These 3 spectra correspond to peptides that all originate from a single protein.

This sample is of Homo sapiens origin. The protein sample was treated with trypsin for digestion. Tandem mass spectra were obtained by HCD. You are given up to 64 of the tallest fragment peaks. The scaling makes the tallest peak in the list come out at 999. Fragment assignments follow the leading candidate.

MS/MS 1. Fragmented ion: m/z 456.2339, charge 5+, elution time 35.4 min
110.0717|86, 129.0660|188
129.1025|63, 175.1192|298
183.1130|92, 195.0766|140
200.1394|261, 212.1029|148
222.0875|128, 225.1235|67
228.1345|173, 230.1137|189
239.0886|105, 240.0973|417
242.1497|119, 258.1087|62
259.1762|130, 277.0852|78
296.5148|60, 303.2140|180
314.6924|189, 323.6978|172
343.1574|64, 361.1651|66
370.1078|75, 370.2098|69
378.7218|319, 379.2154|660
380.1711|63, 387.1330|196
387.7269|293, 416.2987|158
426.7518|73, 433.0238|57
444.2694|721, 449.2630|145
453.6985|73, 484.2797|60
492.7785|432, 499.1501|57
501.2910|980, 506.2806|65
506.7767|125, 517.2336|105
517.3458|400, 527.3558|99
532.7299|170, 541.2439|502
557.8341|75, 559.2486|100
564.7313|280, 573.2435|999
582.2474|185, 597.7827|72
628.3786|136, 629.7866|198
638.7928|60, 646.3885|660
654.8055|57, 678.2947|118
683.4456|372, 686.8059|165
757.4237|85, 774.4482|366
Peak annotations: 110.07 -> immonium H, 175.12 -> y1, 200.14 -> y3-NH3++, 228.13 -> internal-NL, 230.11 -> a2, 240.10 -> b2-H2O, 242.15 -> internal-LQ, 258.11 -> b2, 259.18 -> y4++, 277.09 -> internal-M[+15.9949]E, 296.51 -> y7+++, 303.21 -> y2, 314.69 -> y5-H2O++, 323.70 -> y5++, 378.72 -> y6-H2O++, 379.22 -> y6-NH3++, 380.17 -> internal-HQN, 387.13 -> b3-H2O, 387.73 -> y6++, 416.30 -> y3, 444.27 -> y7++, 492.78 -> y8-NH3++, 501.29 -> y8++, 517.35 -> y4, 557.83 -> y9++, 573.24 -> b9-H2O++, 582.25 -> b9++, 628.38 -> y5-H2O, 629.79 -> b10-H2O++, 638.79 -> b10++, 646.39 -> y5, 686.81 -> b11-H2O++, 757.42 -> y6-NH3, 774.45 -> y6
Suggested sequence: EQM[+15.9949]ELHHQNLNLQETLKR
Match confidence: 0.99

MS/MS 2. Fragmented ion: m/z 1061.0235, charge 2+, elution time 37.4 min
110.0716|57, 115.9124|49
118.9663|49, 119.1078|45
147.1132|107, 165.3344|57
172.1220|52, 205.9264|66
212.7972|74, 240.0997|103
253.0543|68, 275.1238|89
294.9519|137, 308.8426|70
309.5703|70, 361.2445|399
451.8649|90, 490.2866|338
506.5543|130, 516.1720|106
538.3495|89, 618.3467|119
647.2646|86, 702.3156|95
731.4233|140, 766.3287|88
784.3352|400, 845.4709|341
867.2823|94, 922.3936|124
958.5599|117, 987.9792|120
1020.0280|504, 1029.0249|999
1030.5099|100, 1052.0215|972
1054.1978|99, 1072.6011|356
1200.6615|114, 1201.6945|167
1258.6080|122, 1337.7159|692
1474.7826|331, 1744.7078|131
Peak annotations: 110.07 -> immonium H, 147.11 -> y1, 240.10 -> b2-H2O, 275.12 -> internal-HH, 361.24 -> y3, 490.29 -> y4, 516.17 -> b4-H2O, 618.35 -> y5, 647.26 -> b5, 731.42 -> y6, 766.33 -> b6-H2O, 784.34 -> b6, 845.47 -> y7, 958.56 -> y8, 987.98 -> b16++, 1029.02 -> precursor-CH4SO++, 1052.02 -> precursor-H2O++, 1072.60 -> y9, 1200.66 -> y10, 1337.72 -> y11, 1474.78 -> y12
Suggested sequence: EQM[+15.9949]ELHHQNLNLQETLK
Match confidence: 0.99

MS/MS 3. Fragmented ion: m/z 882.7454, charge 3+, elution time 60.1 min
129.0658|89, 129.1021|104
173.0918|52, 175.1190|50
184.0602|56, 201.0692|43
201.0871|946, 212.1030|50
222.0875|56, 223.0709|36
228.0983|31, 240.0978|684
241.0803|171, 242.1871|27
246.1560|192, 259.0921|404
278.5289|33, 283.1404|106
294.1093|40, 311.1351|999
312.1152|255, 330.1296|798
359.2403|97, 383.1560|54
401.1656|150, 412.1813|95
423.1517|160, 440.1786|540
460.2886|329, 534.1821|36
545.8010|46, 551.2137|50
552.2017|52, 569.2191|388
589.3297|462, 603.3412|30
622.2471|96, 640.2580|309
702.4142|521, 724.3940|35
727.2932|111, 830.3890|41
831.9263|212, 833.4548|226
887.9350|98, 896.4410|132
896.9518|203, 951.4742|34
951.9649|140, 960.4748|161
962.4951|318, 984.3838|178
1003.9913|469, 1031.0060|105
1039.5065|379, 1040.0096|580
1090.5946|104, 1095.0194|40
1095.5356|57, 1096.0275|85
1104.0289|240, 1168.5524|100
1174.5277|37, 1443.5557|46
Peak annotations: 173.09 -> internal-AE-CO, 175.12 -> y1, 201.09 -> internal-AE, 212.10 -> a2, 222.09 -> b2-H2O, 223.07 -> b2-NH3, 240.10 -> b2, 241.08 -> internal-EE-H2O, 242.19 -> internal-LK, 246.16 -> y2, 259.09 -> internal-EE, 283.14 -> a3, 294.11 -> b3-NH3, 311.14 -> b3, 330.13 -> internal-AEE, 359.24 -> y3, 401.17 -> internal-AEEA, 412.18 -> a4, 423.15 -> b4-NH3, 440.18 -> b4, 460.29 -> y4, 545.80 -> y9++, 551.21 -> b5-H2O, 569.22 -> b5, 589.33 -> y5, 622.25 -> b6-H2O, 640.26 -> b6, 702.41 -> y6, 727.29 -> b7, 831.93 -> y14++, 833.45 -> y7, 887.94 -> y15-NH3++, 896.44 -> y15++, 951.47 -> y16-H2O++, 951.96 -> y16-NH3++, 960.47 -> y16++, 962.50 -> y8, 984.38 -> b9, 1003.99 -> y17++, 1039.51 -> y18++, 1040.01 -> y18++ isotope, 1090.59 -> y9, 1095.02 -> y19-H2O++, 1104.03 -> y19++, 1168.55 -> y20++, 1443.56 -> b13
Suggested sequence: [-17.0265]-QQAEEASQESENELKEMIETLAR
Match confidence: 0.99

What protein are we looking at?
Oxidized low-density lipoprotein receptor 1 (OLR1, P78380).

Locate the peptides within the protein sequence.
QQAEEASQESENELKEMIETLAR (89-111), EQMELHHQNLNLQETLK (119-135), EQMELHHQNLNLQETLKR (119-136).

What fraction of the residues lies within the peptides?
The peptides cover 41 of the 273 residues, i.e. 15%.